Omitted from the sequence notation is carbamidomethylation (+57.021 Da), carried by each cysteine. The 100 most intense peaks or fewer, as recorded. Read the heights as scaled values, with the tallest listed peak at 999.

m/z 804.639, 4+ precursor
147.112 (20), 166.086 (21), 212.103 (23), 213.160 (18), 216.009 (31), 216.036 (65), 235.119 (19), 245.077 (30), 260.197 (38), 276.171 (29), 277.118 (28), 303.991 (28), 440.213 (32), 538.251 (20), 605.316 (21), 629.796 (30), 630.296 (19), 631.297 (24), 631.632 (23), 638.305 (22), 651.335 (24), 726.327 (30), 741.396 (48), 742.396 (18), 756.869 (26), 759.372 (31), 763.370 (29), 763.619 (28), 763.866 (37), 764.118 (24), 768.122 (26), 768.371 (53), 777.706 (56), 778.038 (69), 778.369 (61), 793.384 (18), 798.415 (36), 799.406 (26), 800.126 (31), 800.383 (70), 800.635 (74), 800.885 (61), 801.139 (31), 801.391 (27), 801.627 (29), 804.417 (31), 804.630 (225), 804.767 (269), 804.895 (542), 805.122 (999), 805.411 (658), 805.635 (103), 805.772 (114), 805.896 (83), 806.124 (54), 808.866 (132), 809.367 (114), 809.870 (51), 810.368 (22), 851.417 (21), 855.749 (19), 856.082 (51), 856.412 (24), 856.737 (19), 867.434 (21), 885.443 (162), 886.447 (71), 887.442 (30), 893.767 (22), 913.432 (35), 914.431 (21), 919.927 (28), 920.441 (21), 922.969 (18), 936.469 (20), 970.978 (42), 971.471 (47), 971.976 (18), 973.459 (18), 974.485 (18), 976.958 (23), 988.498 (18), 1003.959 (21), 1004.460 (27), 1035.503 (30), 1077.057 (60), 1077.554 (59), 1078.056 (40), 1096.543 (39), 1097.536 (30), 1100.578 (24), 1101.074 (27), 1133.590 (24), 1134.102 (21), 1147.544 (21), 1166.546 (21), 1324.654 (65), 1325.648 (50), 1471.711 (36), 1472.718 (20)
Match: RILNEDGSPNLDFKPEDQPHFDIKDEF
Probability: 99%
Chemical formula: C143H211N37O48 | Monoisotopic mass: 3214.5207 Da | Bonds covered: 15 of 26 | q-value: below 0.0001 | Protein's organism: Bos taurus | Order not shown by the fragments: R1-D6, P9-N10, P15-D17, P19-H20, F21-D22, K24-D25
Annotation: 166.086: y1; 212.103: int(PN); 235.119: int(PH); 245.077: int(ED); 276.171: int(FK); 277.118: y2-18; 440.213: int(PNLD); 538.251: y4; 605.316: b11(2+); 629.796: y10-17(2+); 630.296: y10-17(2+) M+1; 631.297: y15(3+); 631.632: y15(3+) M+1; 638.305: y10(2+); 651.335: y5; 741.396: b6; 742.396: b6 M+1; 768.371: b20(3+); 777.706: y19(3+); 778.038: y19(3+) M+1; 778.369: y19(3+) M+2; 798.415: b7; 800.126: p-18(4+); 800.383: p-17(4+); 800.635: p-17(4+) M+1; 800.885: p-17(4+) M+2; 801.139: p-17(4+) M+3; 808.866: y13(2+); 809.367: y13(2+) M+1; 809.870: y13(2+) M+2; 810.368: y13(2+) M+3; 855.749: b22(3+); 856.082: b22(3+) M+1; 856.412: b22(3+) M+2; 867.434: b8-18; 885.443: b8; 886.447: b8 M+1; 913.432: y7; 914.431: y7 M+1; 970.978: b17(2+); 974.485: b25(3+); 1003.959: y16(2+); 1004.460: y16(2+) M+1; 1096.543: b10; 1097.536: b10 M+1; 1147.544: y9; 1324.654: b12; 1325.648: b12 M+1; 1471.711: b13; 1472.718: b13 M+1

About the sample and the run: This sample is of Bos taurus origin. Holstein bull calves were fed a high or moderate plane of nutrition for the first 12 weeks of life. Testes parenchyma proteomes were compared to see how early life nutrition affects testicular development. Conditions of this sample: material: testes parenchyma. The proteins had been digested by trypsin. Recorded with HCD fragmentation (instrument: Q Exactive).